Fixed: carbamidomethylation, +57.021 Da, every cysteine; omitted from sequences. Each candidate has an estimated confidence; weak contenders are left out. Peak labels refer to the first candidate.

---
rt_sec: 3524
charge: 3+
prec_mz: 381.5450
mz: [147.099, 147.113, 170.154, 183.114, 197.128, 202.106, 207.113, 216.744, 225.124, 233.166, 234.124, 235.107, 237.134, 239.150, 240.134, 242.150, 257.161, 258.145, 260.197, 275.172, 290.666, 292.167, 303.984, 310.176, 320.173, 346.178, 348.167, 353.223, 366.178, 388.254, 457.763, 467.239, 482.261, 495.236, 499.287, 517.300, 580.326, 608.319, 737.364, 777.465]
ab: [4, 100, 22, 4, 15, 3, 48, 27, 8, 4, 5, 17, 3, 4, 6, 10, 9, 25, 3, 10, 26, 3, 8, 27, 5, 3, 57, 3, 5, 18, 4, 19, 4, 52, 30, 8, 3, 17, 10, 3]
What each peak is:
* 147.113 = y1
* 275.172 = y2
* 388.254 = y3
* 517.300 = y4
* 457.763 = y7++
* 366.178 = b3
* 257.161 = y2-H2O
* 258.145 = y2-NH3
* 499.287 = y4-H2O
* 348.167 = b3-H2O
* 495.236 = b4-H2O
* 608.319 = b5-H2O
* 737.364 = b6-H2O
* 237.134 = internal-VH
* 242.150 = internal-LQ
Possible peptides:
  EVHFLELQK (confidence 0.99)
Mods: none | Calculated monoisotopic mass: 1141.6132 Da | Explained intensity: 57% | Bonds covered: 6 of 8 | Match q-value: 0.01

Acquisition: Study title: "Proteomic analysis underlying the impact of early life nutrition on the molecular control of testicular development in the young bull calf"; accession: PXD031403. This sample is of Bos taurus origin. The sample: material: testes parenchyma. The digestion used trypsin. These are HCD spectra acquired on Q Exactive.